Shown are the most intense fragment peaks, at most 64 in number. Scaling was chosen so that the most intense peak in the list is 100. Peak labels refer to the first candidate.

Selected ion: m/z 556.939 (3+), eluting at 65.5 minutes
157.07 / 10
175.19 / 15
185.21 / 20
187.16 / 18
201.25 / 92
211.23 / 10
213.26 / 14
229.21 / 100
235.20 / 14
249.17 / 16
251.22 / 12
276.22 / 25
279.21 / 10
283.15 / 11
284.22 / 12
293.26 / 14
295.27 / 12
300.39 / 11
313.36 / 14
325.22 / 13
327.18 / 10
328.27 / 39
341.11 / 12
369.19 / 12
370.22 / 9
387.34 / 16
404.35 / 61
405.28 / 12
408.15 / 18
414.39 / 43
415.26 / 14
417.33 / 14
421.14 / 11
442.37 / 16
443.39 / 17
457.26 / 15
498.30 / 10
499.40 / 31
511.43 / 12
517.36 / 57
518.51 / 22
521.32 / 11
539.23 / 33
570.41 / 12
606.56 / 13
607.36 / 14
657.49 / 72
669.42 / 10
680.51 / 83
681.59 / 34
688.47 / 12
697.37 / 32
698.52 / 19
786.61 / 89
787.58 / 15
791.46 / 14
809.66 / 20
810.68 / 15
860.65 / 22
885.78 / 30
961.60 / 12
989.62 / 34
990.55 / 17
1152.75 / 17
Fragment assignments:
m/z 175.19: y1
m/z 276.22: y2
m/z 387.34: y3-17
m/z 404.35: y3
m/z 414.39: b3
m/z 415.26: b3 iso1
m/z 511.43: b4
m/z 517.36: y4
m/z 518.51: y4 iso1
m/z 680.51: y5
m/z 681.59: y5 iso1
m/z 809.66: y6
m/z 860.65: b7
m/z 989.62: b8
m/z 990.55: b8 iso1
m/z 1152.75: b9
What it could be:
- YLHPDAYEYLQTR | very strong, 99%
Mods: none
Monoisotopic mass: 1667.7944 Da
Bonds covered: 8 of 12
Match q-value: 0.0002
From protein: GTP pyrophosphokinase (DR_1838, Q9RTC7)
Location: 232-244
Neutral mass: 1667.795 Da

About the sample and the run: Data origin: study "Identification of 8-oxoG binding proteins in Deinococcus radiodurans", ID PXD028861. The sample originates from Deinococcus radiodurans R1 = ATCC 13939 = DSM 20539. Recorded for this sample: strain: R1 (ATCC 13939); material: whole-cell lysate; genotype: wild type; treatment: 8-oxoG-modified RNA bait; medium: TGY; time: harvested at OD600 0.8; extract: RNA affinity pull-down eluate. Proteolysis: trypsin. Fragmentation was done with HCD. Fragment masses are of low resolution, good to about 0.5 m/z.